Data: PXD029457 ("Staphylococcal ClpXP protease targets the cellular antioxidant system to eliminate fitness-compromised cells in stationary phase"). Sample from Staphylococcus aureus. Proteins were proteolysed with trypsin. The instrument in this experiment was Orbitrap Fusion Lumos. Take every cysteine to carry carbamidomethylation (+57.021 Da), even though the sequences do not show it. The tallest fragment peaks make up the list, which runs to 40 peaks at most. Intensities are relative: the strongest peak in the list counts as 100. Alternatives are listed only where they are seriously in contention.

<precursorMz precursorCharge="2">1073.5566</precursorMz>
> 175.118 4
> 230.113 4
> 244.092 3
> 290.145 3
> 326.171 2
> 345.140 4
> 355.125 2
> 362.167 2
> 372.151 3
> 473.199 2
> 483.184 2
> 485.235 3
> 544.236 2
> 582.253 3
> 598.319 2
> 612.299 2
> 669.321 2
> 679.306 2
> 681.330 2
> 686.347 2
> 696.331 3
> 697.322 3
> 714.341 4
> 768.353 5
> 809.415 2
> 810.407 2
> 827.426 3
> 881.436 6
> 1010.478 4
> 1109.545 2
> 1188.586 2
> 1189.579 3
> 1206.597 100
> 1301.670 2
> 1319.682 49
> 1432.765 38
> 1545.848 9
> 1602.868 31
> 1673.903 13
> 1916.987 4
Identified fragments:
y1 175.118
y2 290.145
y4 582.253
y6 768.353
y7 881.436
y8 1010.478
y9 1109.545
y10 1206.597
y11 1319.682
y12 1432.765
y13 1545.848
y14 1602.868
y15 1673.903
y17 1916.987
b2 230.113
b3 345.140
b4 473.199
b5 544.236
b7 714.341
b8 827.426
y10-H2O 1188.586
y10-NH3 1189.579
y11-H2O 1301.670
b7-H2O 696.331
b8-H2O 809.415
a7 686.347
int QD 244.092
int PVE 326.171
int QDQ 372.151
Match: TQDQAGLIIPVEISVYEDR - 0.99
Mods: none | Molecular formula: C94H152N24O33 | Mass error: +1.5 ppm | Backbone bonds with an ion: 15 of 18 | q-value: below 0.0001 | From protein: Large ribosomal subunit protein uL11 (rplK, P0A0F1)